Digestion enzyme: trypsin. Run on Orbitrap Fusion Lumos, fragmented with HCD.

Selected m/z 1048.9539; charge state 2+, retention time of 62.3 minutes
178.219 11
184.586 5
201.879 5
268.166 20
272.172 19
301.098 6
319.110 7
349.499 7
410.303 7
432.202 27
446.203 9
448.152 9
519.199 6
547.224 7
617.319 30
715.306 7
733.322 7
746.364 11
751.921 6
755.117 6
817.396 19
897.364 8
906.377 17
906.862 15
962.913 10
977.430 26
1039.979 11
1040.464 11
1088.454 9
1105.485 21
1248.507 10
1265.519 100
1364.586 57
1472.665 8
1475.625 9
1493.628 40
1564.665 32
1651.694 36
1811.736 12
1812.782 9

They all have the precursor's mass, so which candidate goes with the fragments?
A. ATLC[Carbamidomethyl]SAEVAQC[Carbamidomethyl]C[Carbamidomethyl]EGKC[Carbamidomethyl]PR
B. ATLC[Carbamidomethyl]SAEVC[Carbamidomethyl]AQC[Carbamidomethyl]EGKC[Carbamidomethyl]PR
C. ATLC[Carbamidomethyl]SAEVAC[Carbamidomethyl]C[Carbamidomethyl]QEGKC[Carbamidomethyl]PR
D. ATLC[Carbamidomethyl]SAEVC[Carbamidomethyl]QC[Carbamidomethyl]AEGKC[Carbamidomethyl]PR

Answer: D
b and y ions matched: 14 for A, 15 for B, 14 for C and 17 for D.

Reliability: secure, 99%
Peaks accounted for: 268.166 b3-H2O; 272.172 y2; 301.098 int. C[Carbamidomethyl]SA-H2O; 319.110 int. C[Carbamidomethyl]SA; 432.202 y3; 446.203 b4; 448.152 int. C[Carbamidomethyl]SAE; 617.319 y5; 715.306 b7-H2O; 733.322 b7; 746.364 y6; 817.396 y7; 897.364 y15-H2O++; 906.377 y15++; 962.913 y16++; 977.430 y8; 1088.454 y9-NH3; 1105.485 y9; 1248.507 y10-NH3; 1265.519 y10; 1364.586 y11; 1475.625 y12-H2O; 1493.628 y12; 1564.665 y13; 1651.694 y14; 1811.736 y15